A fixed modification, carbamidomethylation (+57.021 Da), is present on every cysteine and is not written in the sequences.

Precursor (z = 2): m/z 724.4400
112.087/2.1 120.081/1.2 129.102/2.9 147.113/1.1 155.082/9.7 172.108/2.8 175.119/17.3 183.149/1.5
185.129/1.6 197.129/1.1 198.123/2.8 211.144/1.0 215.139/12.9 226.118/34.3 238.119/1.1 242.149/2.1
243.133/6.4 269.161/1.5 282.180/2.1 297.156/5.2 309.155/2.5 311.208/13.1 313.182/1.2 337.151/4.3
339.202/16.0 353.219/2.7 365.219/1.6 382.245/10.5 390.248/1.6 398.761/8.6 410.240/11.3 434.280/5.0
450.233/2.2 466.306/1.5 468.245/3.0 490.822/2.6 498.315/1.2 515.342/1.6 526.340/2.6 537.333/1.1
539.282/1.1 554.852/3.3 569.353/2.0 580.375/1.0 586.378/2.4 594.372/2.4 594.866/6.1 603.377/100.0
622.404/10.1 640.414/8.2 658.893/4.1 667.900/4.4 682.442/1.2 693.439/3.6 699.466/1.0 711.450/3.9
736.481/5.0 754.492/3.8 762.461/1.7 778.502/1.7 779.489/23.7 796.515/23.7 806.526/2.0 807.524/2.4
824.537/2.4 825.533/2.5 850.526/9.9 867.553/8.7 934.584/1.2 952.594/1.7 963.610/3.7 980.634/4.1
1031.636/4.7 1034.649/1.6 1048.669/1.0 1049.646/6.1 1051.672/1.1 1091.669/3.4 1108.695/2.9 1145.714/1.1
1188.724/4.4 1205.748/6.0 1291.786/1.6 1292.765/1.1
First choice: LEPGALAPLAALRR (99%)
PTMs: none; Calculated mass: 1446.8671 Da; Mass error: -1.1 ppm; Observed mass: 1446.865 Da
Ions assigned: [(112.09, "imm R-17"), (155.08, "internal PG"), (175.12, "y1"), (183.15, "internal PL-28"), (185.13, "internal AL"), (211.14, "internal PL"), (215.14, "a2"), (226.12, "internal PGA"), (242.15, "internal GAL"), (243.13, "b2"), (282.18, "internal LAP"), (339.20, "internal PGAL"), (353.22, "internal ALAP"), (390.25, "y7-17^2"), (398.76, "y7^2"), (410.24, "internal PGALA"), (434.28, "y8^2"), (450.23, "b5-18"), (466.31, "internal PLAAL"), (468.25, "b5"), (490.82, "y9^2"), (498.32, "y4-17"), (515.34, "y4"), (526.34, "y10^2"), (554.85, "y11^2"), (569.35, "y5-17"), (586.38, "y5"), (594.87, "y12-17^2"), (603.38, "y12^2"), (622.40, "internal PLAALR"), (658.89, "y13-18^2"), (667.90, "y13^2"), (682.44, "y6-17"), (699.47, "y6"), (779.49, "y7-17"), (796.52, "y7"), (850.53, "y8-17"), (867.55, "y8"), (963.61, "y9-17"), (980.63, "y9"), (1034.65, "y10-17"), (1051.67, "y10"), (1091.67, "y11-17"), (1108.70, "y11"), (1188.72, "y12-17"), (1205.75, "y12")]

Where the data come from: Sample conditions: run type: standard. Fragmentation = HCD. These are synthetic peptides, not a digest.